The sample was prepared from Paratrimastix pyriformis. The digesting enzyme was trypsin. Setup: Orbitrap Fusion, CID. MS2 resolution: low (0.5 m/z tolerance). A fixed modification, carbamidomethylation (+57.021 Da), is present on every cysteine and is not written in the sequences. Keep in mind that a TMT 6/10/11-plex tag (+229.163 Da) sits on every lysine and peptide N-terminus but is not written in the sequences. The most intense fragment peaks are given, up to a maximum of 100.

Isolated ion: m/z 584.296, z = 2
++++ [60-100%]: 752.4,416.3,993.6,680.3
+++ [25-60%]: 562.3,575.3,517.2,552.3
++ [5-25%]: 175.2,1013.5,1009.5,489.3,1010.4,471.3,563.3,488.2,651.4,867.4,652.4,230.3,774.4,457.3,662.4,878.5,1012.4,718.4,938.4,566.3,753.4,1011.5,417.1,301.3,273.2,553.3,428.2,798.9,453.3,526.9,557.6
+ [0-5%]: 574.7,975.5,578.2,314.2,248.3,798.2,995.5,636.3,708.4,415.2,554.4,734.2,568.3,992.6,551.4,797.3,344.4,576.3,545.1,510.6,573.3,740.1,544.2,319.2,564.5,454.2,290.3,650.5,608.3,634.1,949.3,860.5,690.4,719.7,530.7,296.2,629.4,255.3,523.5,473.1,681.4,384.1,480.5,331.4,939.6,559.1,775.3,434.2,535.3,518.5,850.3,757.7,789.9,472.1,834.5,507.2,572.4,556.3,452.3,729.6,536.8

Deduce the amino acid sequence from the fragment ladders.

Precursor m/z 584.296 at 2+ works out to 1166.577 Da neutral mass.

The y series is read from the C-terminus and starts from water plus a proton (19.018):
y1 175.2: +156.2 = R
y2 290.3: +115.1 = D
y4 488.2: +197.9 = a gap, perhaps P + T, or V + V
y5 651.4: +163.2 = Y
y6 752.4: +101.0 = T
y7 867.4: +115.0 = D
Last y ion to whole peptide (MH+): 300.2 = A with the terminal +229.16

b ions: N-terminus first, starting mass one proton (1.007):
b1 301.3: +300.3 = A with the terminal +229.16
b2 416.3: +115.0 = D
b3 517.2: +100.9 = T
b4 680.3: +163.1 = Y
b6 878.5: +198.2 = a gap, perhaps P + T, or V + V
b7 993.6: +115.1 = D
(MH+ - H2O) less the final b ion: 156.0 = R

These steps get as far as ADTY<gap 198.2>DR, leaving the gaps open.

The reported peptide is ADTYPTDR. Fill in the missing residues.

Gap 198.2 -> PT (198.100)
Total: 1166.577 Da calculated, 1166.577 Da from the precursor.

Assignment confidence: secure, 99%
Peak labels:
175.2: y1
290.3: y2
301.3: b1
416.3: b2
417.1: b2 isotope
471.3: y4-NH3
472.1: y4-NH3 isotope
488.2: y4
489.3: a3
517.2: b3
575.3: parent-H2O^2+
651.4: y5
662.4: b4-H2O
680.3: b4
681.4: b4 isotope
752.4: y6
753.4: y6 isotope
867.4: y7
878.5: b6
975.5: b7-H2O
993.6: b7